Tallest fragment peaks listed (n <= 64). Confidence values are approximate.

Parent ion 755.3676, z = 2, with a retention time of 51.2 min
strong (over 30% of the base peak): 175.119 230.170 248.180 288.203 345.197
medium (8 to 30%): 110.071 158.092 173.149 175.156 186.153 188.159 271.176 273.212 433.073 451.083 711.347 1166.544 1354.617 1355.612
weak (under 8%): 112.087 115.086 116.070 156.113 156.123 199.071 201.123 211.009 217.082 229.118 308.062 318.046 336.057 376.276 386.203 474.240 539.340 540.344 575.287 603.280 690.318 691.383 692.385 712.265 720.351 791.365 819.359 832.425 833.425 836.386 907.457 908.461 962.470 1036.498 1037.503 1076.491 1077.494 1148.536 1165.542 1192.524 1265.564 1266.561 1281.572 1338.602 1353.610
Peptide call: [+229.1629]-N[+0.9840]EESEK[+229.1629]EDA - confident, 98%
Modifications: a TMT 6/10/11-plex tag on the N-terminus, deamidation on N1 and a TMT 6/10/11-plex tag on K6; Chemical formula: C56[13C]8H102N12[15N]2O27; Theoretical neutral mass: 1508.7248 Da; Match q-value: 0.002; Protein match: Large ribosomal subunit protein uL1m (MRPL1, Q9BYD6); Organism: Homo sapiens; Order not fixed by the main ion series: K6-A9
Assignments:
345.197 → b1
230.170 → whole tag
474.240 → b2
691.383 → y4
603.280 → b3
819.359 → b5
1165.542 → y8
907.457 → y6
575.287 → a3
791.365 → a5
690.318 → b4
1037.503 → y7+i
1036.498 → y7

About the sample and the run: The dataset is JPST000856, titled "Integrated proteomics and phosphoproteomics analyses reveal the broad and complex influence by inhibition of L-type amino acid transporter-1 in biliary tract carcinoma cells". Source species: Homo sapiens. Sample details: strain: KKU-055; material: biliary tract cancer cells; extract: whole proteome. Proteolysis was carried out with trypsin. Data were collected on Q Exactive.